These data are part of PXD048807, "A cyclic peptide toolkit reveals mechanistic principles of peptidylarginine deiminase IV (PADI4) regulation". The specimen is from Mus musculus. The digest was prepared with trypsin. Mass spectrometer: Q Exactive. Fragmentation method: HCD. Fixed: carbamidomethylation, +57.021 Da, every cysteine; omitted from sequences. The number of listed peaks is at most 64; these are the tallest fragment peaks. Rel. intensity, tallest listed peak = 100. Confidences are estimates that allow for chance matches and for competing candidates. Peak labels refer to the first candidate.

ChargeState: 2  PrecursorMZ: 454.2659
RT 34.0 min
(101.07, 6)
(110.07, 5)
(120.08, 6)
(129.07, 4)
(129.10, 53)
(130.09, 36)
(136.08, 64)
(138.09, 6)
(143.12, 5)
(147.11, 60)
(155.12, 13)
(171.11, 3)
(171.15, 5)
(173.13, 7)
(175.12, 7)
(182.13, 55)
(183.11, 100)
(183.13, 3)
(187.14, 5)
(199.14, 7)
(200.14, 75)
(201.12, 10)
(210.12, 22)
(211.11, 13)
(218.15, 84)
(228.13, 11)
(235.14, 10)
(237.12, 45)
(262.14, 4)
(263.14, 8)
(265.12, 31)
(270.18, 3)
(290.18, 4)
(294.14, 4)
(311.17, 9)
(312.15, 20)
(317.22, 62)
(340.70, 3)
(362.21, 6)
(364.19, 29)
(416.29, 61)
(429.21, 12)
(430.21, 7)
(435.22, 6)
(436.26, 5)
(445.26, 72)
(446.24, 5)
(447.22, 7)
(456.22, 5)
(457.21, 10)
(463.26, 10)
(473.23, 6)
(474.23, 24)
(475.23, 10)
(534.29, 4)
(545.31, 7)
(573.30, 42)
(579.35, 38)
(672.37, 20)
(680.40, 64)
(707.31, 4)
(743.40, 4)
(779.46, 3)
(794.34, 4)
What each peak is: y(1) +K 147.11 | y(2) +A 218.15 | y(3) +V 317.22 | y(4) +V 416.29 | y(5) +Y 579.35 | y(5)++ 290.18 | y(6) +T 680.40 | y(6)++ 340.70 | y(7) +V 779.46 | b(2) +QV 228.13 | y(1)-H2O 129.10 | y(1)-NH3 130.09 | y(2)-NH3 201.12 | b(2)-H2O 210.12 | b(2)-NH3 211.11 | b(3)-H2O 311.17 | b(3)-NH3 312.15 | b(4)-H2O 474.23 | b(5)-H2O 573.30 | b(6)-H2O 672.37 | b(7)-H2O 743.40 | a(1) 101.07 | a(2) 200.14 | precursor-H2O++ 445.26 | VA-CO internal 143.12 | VA internal 171.11 | VV-CO internal 171.15 | VV internal 199.14 | YV-CO internal 235.14 | TY-CO internal 237.12 | YV internal 263.14 | TY internal 265.12 | VVA internal 270.18 | YVV internal 362.21 | VTY internal 364.19 | VTYV internal 463.26 | immonium Y 136.08
First choice: QVTYVVAK (0.99)
Monoisotopic mass: 906.5175 Da
Precursor error: -0.2 ppm
Intensity explained: 77%
Bond coverage: 7 of 7
Protein: pre-rRNA 2'-O-ribose RNA methyltransferase FTSJ3 (Ftsj3, Q9DBE9)
Position in protein: 788-795